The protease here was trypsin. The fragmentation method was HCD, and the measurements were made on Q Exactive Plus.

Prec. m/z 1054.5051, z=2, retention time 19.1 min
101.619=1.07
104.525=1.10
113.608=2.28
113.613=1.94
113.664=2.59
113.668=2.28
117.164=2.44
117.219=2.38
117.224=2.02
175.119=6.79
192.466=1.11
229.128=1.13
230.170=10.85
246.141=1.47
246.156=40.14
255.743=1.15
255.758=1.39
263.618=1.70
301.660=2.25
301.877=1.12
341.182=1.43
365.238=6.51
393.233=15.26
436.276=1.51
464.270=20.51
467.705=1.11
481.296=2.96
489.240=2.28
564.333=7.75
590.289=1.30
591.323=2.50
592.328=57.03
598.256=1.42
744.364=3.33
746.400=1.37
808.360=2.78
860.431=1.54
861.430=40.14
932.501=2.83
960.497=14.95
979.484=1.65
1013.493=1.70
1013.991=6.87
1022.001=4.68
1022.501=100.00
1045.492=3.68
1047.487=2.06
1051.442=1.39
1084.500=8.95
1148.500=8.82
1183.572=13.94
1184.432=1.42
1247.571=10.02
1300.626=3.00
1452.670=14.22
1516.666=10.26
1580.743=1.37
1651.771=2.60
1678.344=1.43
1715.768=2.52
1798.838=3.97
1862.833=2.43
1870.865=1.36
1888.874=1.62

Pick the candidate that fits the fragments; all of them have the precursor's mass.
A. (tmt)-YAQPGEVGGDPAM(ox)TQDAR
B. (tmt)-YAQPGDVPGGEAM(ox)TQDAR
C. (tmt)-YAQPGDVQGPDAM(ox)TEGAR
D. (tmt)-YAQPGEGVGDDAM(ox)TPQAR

B, namely (tmt)-YAQPGDVPGGEAM(ox)TQDAR.

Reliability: high
Identified fragments: {"1022.50": "parent-64^2", "592.33": "b3", "246.16": "y2", "861.43": "b6", "464.27": "b2", "393.23": "b1", "960.50": "b7", "1452.67": "y15-64", "1183.57": "y12-64", "230.17": "intact tag", "1516.67": "y15", "1247.57": "y12", "1084.50": "y11-64", "1148.50": "y11", "564.33": "a3", "175.12": "y1", "365.24": "a1", "1798.84": "b16-64", "1045.49": "parent-18^2", "744.36": "y7-64", "1300.63": "b11", "932.50": "a7", "808.36": "y7", "1651.77": "y17-64", "1715.77": "y17", "1862.83": "b16", "489.24": "y4", "436.28": "a2", "1051.44": "y10", "746.40": "b5", "590.29": "y5", "229.13": "y2-17"}